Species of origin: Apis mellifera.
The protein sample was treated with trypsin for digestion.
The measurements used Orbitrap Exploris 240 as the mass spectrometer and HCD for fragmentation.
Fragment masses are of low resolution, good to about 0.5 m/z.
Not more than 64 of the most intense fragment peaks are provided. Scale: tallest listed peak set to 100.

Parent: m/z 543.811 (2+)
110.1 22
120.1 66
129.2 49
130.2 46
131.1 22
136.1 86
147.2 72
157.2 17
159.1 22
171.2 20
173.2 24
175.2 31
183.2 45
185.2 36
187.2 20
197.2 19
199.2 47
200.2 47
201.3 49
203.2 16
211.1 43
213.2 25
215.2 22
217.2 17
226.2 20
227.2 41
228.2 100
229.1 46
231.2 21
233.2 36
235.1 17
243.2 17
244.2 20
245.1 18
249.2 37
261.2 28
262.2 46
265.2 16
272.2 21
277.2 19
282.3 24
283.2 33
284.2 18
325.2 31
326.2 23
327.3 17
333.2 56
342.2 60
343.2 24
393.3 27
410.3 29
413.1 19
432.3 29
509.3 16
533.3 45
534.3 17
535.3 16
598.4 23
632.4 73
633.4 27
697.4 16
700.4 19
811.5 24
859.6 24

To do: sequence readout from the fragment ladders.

Precursor record: m/z 543.811 | charge 2+ | neutral mass 1085.607 Da.

Take water plus a proton (19.018) as the start and read the y series from the C-terminus:
y1 147.2: +128.2 = K/Q
y2 262.2: +115.0 = D
y3 333.2: +71.0 = A
y4 432.3: +99.1 = V
y5 533.3: +101.0 = T
y6 632.4: +99.1 = V
y8 859.6: +227.2 = maybe A + R, or K/Q + V, or L/I + N; order not shown
Delta mass, final y ion to intact peptide (MH+): 227.0 = maybe A + R, or K/Q + V, or L/I + N; order not shown

The b ladder begins at 1.007 (a proton) and is read from the N-terminus:
b2 228.2: +227.2 = maybe A + R, or K/Q + V, or L/I + N; order not shown
b3 342.2: +114.0 = N

The complement of y 632.4 lies 113.0 from b 342.2: L/I

Reading, N- to C-terminus: (227.2 Da)NLVTVAD(K/Q) (unresolved stretches are given as masses). L is written for L/I.

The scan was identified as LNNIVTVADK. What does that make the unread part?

227.2: LN, 227.127 by calculation
The peptide's calculated mass is 1085.608 Da.

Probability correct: 0.99
Ion assignments:
| m/z | ion |
|---|---|
| 129.2 | y1-H2O |
| 147.2 | y1 |
| 200.2 | a2 |
| 211.1 | b2-NH3 |
| 228.2 | b2 |
| 244.2 | y2-H2O |
| 262.2 | y2 |
| 325.2 | b3-NH3 |
| 333.2 | y3 |
| 342.2 | b3 |
| 432.3 | y4 |
| 533.3 | y5 |
| 534.3 | y5 isotope |
| 632.4 | y6 |
| 633.4 | y6 isotope |
| 859.6 | y8 |